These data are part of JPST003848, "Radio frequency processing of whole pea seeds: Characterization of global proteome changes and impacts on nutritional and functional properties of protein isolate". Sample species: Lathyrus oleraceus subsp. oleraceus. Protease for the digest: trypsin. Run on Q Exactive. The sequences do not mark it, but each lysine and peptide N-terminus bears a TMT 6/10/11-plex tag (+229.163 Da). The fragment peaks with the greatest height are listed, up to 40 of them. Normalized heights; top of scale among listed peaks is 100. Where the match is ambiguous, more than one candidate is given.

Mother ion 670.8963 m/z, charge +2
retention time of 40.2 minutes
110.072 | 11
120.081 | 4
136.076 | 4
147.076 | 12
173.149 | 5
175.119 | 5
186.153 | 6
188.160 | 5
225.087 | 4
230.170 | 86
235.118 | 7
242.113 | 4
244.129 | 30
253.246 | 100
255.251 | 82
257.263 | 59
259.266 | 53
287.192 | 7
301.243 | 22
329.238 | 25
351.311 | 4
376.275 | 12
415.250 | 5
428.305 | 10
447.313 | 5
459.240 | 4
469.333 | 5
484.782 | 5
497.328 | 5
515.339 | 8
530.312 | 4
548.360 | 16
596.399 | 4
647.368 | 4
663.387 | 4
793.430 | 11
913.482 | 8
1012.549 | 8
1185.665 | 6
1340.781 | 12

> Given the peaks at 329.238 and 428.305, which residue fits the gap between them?
The interval measures 99.067 and matches valine (V), residue mass 99.068.

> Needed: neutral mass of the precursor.
Using (m/z − 1.00728) × 2, the mass is 1339.778 Da.

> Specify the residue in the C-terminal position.
That is lysine (K).

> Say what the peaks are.
| m/z | ion |
|---|---|
| 376.275 | y1 |
| 447.313 | y2 |
| 548.360 | y3 |
| 663.387 | y4 |
| 913.482 | y6 |
| 1012.549 | y7 |
| 329.238 | b1 |
| 428.305 | b2 |
| 515.339 | b3 |
| 793.430 | b5 |
| 497.328 | b3-H2O |
| 301.243 | a1 |
| 1340.781 | parent |
| 136.076 | imm(Y) |
| 230.170 | tag ion |

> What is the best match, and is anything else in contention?
VVSYDTAK, probability 99%

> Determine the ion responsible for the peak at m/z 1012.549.
What appears at m/z 1012.549 is y7, namely the last 7 residues (VSYDTAK), charge 1+.

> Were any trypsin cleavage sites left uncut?
No.